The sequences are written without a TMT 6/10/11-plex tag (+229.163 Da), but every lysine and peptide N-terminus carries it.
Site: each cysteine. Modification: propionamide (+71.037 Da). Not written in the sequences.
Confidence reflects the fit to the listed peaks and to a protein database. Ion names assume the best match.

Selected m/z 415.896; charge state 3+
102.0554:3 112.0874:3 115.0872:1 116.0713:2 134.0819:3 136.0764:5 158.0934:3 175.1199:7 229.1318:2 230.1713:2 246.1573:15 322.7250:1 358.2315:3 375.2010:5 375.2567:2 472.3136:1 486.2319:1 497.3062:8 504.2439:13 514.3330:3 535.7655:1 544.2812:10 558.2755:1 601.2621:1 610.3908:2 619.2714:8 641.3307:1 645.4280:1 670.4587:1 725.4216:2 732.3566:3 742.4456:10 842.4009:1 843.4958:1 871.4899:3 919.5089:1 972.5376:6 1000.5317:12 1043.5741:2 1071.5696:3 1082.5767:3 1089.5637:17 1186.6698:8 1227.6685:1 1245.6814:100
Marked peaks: precursor (1245.6814), y2 (246.1573), y4 (504.2439), b6 (1000.5317), b4 (742.4456), y5 (619.2714), b2-NH3 (497.3062), y1 (175.1199), a6 (972.5376), y3 (375.2010), b5 (871.4899), y6 (732.3566), b7 (1071.5696), b2 (514.3330), y1-NH3 (158.0934), imm. R-NH3 (112.0874), b1 (358.2315), imm. E (102.0554), b4-NH3 (725.4216), a7 (1043.5741), intact tag (230.1713), y2-NH3 (229.1318), b3-NH3 (610.3908), y4-H2O (486.2319), a5 (843.4958), y5-H2O (601.2621)
Candidate: QRLDEEAR [high, 99%]
Mods: only the fixed ones | Explained intensity: 78% | Bond coverage: 7 of 7 | Protein match: Neurofilament heavy polypeptide (Nefh, P19246) | Position in protein: 181-188 | Precursor neutral mass: 1244.666 Da | Residues the ladder does not order: none

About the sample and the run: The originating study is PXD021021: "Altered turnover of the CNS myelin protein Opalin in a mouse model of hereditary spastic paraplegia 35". The sample comes from Mus musculus. Experimental condition: material: brain myelin; mixed conditions: wild type and FA2H knockout at 6, 13 and 17 months. Protein cleavage by trypsin. Spectra from LTQ Orbitrap Velos. Where isotope peaks gave a fragment's charge, it was converted to its singly charged m/z.